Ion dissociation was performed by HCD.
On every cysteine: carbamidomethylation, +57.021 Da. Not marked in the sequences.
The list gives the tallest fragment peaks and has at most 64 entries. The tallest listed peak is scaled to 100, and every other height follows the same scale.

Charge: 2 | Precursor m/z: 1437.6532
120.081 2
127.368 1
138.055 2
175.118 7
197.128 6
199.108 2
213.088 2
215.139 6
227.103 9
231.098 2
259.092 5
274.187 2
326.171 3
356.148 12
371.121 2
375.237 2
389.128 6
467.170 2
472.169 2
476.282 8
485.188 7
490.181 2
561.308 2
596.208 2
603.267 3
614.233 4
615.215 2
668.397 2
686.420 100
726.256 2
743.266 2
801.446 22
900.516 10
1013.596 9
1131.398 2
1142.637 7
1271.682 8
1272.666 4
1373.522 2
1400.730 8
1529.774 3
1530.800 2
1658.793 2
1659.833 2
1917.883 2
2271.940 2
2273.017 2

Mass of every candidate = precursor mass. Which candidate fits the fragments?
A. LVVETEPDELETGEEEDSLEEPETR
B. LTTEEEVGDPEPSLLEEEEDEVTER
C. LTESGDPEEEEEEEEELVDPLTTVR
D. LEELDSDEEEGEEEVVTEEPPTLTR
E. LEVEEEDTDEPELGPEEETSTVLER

Which one? C, LTESGDPEEEEEEEEELVDPLTTVR. The b and y ion matches total 1 for A, 2 for B, 15 for C, 1 for D and 1 for E.

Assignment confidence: 99%
Assigned peaks: 686.420 -> y6 | 801.446 -> y7 | 356.148 -> internal PEE | 900.516 -> y8 | 1013.596 -> y9 | 227.103 -> internal PE | 476.282 -> y4 | 1271.682 -> y11 | 1400.730 -> y12 | 1142.637 -> y10 | 175.118 -> y1 | 485.188 -> internal PEEE | 215.139 -> b2 | 197.128 -> b2-18 | 389.128 -> internal ESGD | 259.092 -> internal EE | 614.233 -> internal PEEEE | 1529.774 -> y13 | 603.267 -> b6 | 326.171 -> b3-18 | 1658.793 -> y14 | 199.108 -> internal PE-28 | 375.237 -> y3 | 213.088 -> internal DP | 231.098 -> internal TE | 274.187 -> y2